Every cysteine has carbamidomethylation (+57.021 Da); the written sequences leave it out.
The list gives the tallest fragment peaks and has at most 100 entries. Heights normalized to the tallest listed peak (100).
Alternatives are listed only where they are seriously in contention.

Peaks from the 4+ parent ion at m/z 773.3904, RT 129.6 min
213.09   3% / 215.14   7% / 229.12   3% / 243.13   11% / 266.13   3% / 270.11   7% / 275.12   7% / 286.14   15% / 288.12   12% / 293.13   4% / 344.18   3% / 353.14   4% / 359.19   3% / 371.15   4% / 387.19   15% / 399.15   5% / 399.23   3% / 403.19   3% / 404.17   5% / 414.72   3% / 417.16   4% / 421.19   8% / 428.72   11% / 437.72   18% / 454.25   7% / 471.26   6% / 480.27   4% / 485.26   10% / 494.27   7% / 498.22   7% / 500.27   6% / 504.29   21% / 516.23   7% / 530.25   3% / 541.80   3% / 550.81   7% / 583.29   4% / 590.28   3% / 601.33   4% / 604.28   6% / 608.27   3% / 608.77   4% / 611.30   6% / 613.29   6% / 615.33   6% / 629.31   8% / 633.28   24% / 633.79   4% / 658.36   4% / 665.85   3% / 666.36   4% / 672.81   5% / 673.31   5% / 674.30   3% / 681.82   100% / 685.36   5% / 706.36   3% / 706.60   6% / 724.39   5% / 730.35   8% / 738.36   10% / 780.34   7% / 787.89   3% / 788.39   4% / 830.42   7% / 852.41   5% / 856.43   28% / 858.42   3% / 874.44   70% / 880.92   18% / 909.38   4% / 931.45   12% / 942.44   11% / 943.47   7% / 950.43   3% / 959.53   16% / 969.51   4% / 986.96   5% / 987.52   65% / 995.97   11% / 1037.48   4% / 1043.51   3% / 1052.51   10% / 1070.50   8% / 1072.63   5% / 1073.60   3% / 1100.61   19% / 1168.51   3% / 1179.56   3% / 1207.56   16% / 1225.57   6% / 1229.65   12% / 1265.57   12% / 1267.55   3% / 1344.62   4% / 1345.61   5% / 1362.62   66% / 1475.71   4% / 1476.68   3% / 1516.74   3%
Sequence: SRIFPGDTILETGEVIPPMKEFPDQHH
Reliability: 99%
Calculated monoisotopic mass: 3089.5281 Da | Explained intensity: 78% | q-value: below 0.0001 | Source protein: NADH dehydrogenase [ubiquinone] 1 beta subcomplex subunit 6 (NDUFB6, O95139) | Protein positions: 102-128 | Order not shown by the fragments: S1-F4, P5-G6, D7-T8, P23-D24
Fragment ions: internal-PD 213.09, internal-TI 215.14, internal-EV 229.12, internal-LE 243.13, internal-PGD 270.11, y2-H2O 275.12, internal-GEV 286.14, internal-ETG 288.12, y2 293.13, internal-LET 344.18, internal-PGDT 371.15, internal-GDTI 387.19, y3-H2O 403.19, y3-NH3 404.17, internal-ETGE 417.16, y3 421.19, b8-H2O++ 428.72, b8++ 437.72, internal-PPMK 454.25, b9-H2O++ 485.26, b9++ 494.27, b4 504.29, b10-H2O++ 541.80, b10++ 550.81, b11++ 615.33, y5 633.28, b6 658.36, b12++ 665.85, b12++ isotope 666.36, y11-H2O++ 672.81, y11-NH3++ 673.31, y11++ 681.82, b13-H2O++ 685.36, y12++ 738.36, y6 780.34, y13++ 787.89, y13++ isotope 788.39, y14++ 852.41, b8-H2O 856.43, b8 874.44, y15++ 880.92, y7 909.38, y16++ 931.45, a9 959.53, b9-H2O 969.51, y17-H2O++ 986.96, b9 987.52, y17++ 995.97, y8 1037.48, y18-H2O++ 1043.51, y18++ 1052.51, b10 1100.61, y9 1168.51, b11 1229.65, y10 1265.57, y11-H2O 1344.62, y11-H2O isotope 1345.61, y11 1362.62, y12 1475.71

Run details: The study's record names Homo sapiens and Mus musculus. Proteolysis was carried out with trypsin. The peptides were measured on Q Exactive.